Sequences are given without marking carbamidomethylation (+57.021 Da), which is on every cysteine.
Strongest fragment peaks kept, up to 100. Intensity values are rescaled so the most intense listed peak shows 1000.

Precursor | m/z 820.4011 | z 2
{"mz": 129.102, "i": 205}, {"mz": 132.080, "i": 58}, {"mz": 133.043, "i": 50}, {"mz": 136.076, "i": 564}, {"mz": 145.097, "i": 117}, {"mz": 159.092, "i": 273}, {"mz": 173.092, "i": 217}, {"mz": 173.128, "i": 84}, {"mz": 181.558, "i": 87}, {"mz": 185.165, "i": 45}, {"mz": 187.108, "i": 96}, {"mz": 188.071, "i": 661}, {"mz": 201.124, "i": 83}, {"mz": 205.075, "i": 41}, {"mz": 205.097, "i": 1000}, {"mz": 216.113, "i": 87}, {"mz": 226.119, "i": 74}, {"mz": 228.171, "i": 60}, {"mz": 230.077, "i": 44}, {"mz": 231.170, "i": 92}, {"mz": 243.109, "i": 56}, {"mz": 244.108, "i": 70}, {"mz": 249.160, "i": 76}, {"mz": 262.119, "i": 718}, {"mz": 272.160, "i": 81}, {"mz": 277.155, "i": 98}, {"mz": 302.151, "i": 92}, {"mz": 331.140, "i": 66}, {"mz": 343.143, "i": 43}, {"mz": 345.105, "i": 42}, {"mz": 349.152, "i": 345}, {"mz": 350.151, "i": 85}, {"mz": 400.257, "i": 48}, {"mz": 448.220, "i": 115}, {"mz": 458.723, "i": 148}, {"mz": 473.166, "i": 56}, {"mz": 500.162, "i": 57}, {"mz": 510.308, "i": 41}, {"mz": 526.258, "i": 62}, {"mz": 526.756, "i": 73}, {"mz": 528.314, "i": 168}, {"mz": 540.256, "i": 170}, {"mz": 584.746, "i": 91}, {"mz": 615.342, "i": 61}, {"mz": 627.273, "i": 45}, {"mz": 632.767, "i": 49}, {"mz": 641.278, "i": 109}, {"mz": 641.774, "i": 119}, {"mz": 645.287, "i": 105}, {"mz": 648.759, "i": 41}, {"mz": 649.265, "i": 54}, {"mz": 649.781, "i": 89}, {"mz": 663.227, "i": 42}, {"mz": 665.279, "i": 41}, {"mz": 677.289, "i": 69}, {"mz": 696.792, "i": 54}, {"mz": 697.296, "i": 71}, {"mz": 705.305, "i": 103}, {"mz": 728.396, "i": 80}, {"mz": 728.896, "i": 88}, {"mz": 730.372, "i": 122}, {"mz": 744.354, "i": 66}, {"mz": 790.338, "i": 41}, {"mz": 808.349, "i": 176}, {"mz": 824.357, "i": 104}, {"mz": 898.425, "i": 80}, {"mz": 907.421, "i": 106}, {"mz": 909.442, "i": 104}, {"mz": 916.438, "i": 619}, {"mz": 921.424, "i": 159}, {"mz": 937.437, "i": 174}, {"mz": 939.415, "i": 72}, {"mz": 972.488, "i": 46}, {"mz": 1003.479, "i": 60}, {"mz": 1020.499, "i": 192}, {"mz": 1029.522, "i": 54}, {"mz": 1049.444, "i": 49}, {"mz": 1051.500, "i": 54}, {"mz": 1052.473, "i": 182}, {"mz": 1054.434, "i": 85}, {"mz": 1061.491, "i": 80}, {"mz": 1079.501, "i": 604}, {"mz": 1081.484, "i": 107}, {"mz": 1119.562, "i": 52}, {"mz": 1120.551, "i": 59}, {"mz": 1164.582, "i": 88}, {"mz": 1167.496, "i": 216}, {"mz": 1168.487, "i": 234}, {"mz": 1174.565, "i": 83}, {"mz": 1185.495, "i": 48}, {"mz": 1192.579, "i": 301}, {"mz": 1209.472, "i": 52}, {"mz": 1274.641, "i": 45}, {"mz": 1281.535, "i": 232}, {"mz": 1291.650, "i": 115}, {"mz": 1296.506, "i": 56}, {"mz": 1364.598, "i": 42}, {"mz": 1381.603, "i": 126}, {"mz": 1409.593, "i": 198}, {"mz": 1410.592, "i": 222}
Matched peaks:
y1	205.097
y2	262.119
y3	349.152
y4	448.220
b2	173.092
b3	272.160
b4	400.257
b5	528.314
b6	615.342
b7	730.372
b9	916.438
b9 2+	458.723
b10	1079.501
b10 2+	540.256
b11	1192.579
b12	1291.650
y2-H2O	244.108
y3-H2O	331.140
b5-H2O	510.308
b9-H2O	898.425
b10-H2O	1061.491
b11-H2O	1174.565
a2	145.097
a10	1051.500
a11	1164.582
internal-VS	187.108
internal-VK	228.171
internal-YL-CO	249.160
internal-YL	277.155
Y immonium	136.076
W immonium	159.092
Ranked matches: {"TAVKQSDGEYLVSGW": 0.99}
Elemental formula: C73H110N18O25
Error: -0.8 ppm
Bond coverage: 12 of 14
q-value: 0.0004
From protein: Phytanoyl-CoA hydroxylase-interacting protein (PHYHIP, Q92561)
Taxon: Homo sapiens
Precursor neutral mass: 1638.788 Da
Cleavage: one end was not made by the enzyme
Order not shown by the fragments: T1-A2, G8-E9

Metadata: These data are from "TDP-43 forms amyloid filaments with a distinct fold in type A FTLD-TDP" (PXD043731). Species of origin: Homo sapiens. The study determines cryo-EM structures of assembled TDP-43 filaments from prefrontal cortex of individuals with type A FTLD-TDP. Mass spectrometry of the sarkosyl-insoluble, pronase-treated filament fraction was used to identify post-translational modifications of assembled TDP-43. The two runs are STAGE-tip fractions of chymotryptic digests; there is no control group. Enzyme used for proteolysis: chymotrypsin. Instrument: Orbitrap Eclipse (fragmentation by HCD).